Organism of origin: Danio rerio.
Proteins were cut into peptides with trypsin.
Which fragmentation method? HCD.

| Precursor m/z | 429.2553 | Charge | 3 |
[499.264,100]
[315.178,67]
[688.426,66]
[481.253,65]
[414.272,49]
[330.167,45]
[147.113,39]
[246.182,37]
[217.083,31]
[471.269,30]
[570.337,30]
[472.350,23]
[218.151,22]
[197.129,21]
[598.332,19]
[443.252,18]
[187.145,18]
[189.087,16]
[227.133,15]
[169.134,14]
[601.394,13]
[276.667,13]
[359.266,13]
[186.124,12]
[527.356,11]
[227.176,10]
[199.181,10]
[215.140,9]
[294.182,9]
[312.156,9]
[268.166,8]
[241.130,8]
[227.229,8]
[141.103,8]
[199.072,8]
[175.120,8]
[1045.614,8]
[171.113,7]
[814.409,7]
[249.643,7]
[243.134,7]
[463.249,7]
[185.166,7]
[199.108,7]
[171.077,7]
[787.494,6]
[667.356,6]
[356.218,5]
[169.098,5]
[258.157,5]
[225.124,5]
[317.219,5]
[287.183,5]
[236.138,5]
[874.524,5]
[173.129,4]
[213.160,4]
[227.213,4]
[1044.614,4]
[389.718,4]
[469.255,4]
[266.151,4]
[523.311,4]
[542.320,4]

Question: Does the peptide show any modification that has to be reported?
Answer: No modifications to list.

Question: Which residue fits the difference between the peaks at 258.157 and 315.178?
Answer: The gap amounts to 57.021; the matching residue is glycine (G) at residue mass 57.021.

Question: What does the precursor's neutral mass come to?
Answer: The m/z less the proton mass (1.00728), all multiplied by 3, is 1284.744 Da.

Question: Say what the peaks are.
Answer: 147.11 (y(1) +K) | 246.18 (y(2) +V) | 359.27 (y(3) +I) | 472.35 (y(4) +L) | 601.39 (y(5) +E) | 688.43 (y(6) +S) | 787.49 (y(7) +V) | 874.52 (y(8) +S) | 258.16 (b(2) +RT) | 315.18 (b(3) +G) | 499.26 (b(5) +PS) | 598.33 (b(6) +V) | 814.41 (b(8) +SE) | 241.13 (b(2)-NH3) | 481.25 (b(5)-H2O) | 667.36 (b(7)-H2O) | 287.18 (a(3)) | 471.27 (a(5)) | 570.34 (a(6)) | 185.17 (internal IV-CO) | 189.09 (internal SE-CO) | 199.07 (internal SE-H2O) | 199.18 (internal LI-CO) | 213.16 (internal IV) | 215.14 (internal EL-CO) | 217.08 (internal SE) | 225.12 (internal EL-H2O) | 227.18 (internal LI) | 243.13 (internal EL) | 312.16 (internal SEL-H2O) | 330.17 (internal SEL) | 356.22 (internal ELI) | 443.25 (internal SELI)

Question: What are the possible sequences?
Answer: RTGPSVSELIVK (confidence 99%)

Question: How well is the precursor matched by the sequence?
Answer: +3.0 ppm, based on a calculated m/z of 429.2540.

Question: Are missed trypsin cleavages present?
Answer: Missed sites: 1, after R1.

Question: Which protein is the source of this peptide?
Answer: Histone H1 (zgc:110425, Q503M9), residues 20 to 31.